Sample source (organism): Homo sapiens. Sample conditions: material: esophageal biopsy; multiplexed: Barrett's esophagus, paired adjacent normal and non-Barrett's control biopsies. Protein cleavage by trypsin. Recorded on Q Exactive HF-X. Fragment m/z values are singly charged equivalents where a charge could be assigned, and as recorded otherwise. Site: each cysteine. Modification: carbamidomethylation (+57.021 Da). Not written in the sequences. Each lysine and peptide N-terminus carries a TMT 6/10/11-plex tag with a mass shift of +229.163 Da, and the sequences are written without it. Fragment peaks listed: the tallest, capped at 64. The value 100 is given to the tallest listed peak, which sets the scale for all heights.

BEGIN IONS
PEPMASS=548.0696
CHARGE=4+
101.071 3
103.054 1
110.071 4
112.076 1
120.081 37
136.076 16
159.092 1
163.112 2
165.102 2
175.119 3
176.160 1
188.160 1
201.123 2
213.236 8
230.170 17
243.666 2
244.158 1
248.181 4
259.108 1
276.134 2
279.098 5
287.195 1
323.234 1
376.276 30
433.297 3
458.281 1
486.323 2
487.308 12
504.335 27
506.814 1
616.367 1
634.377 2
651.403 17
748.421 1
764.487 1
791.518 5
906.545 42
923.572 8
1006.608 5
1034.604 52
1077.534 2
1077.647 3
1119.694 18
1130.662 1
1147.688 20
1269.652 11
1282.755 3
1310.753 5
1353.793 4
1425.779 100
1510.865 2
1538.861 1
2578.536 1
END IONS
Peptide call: GFKDQIYDIFQK
Reliability: very strong, 99%
Not ruled out: nothing close
Modifications: only the fixed ones
Theoretical neutral mass: 2188.2501 Da
Share of listed intensity explained: 86%
Bonds covered: 10 of 11
Residues the ladder does not order: F2-K3
Interpreted peaks: 1425.78 [b8]; 1034.60 [b5]; 906.55 [b4]; 120.08 [imm F]; 376.28 [y1]; 504.34 [y2]; 1147.69 [b6]; 1119.69 [a6]; 230.17 [whole tag]; 651.40 [y3]; 136.08 [imm Y]; 487.31 [y2-NH3]; 791.52 [b3]; 1006.61 [a5]; 279.10 [internal-YD]; 1310.75 [b7]; 101.07 [imm Q]; 1282.76 [a7]; 634.38 [y3-NH3]; 1510.87 [a9]; 486.32 [y2-H2O]; 276.13 [internal-FQ]; 764.49 [y4]; 1538.86 [b9]; 244.16 [y2-NH3++]; 287.20 [b1]; 748.42 [internal-FKDQ]; 1130.66 [b6-NH3]